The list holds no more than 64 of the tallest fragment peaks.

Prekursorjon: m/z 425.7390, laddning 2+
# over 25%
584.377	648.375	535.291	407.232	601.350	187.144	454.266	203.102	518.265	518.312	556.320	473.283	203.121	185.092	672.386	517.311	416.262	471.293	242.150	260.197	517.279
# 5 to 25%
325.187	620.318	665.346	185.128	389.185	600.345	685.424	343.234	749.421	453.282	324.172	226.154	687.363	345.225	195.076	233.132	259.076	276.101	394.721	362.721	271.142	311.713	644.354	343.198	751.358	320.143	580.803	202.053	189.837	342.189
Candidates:
1) TTIQM[+15.9949]IK | 99%
Theoretical neutral mass: 849.4630 Da | Mass error: +0.5 ppm | Intensity explained: 44% | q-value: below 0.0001 | Taxon: Chlorobaculum tepidum | Precursor neutral mass: 849.463 Da
Peak annotations:
584.377 → y(5)-CH4SO
648.375 → y(5)
535.291 → y(4)
407.232 → y(3)
203.102 → b(2)
518.265 → y(4)-NH3
185.092 → b(2)-H2O
471.293 → y(4)-CH4SO
260.197 → y(2)
517.279 → y(4)-H2O
325.187 → internal-TIQ-H2O
389.185 → internal-IQM[+15.9949]
685.424 → y(6)-CH4SO
343.234 → y(3)-CH4SO
749.421 → y(6)
343.198 → internal-TIQ

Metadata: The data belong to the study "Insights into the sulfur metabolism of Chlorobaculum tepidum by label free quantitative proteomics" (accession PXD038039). The sample under study is from Chlorobaculum tepidum TLS. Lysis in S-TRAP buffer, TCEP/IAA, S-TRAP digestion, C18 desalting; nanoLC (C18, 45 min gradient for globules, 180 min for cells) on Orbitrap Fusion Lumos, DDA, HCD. The sample: material: whole cell lysate; time: 40 hours post incubation. The protease here was trypsin. Ion dissociation was performed by HCD.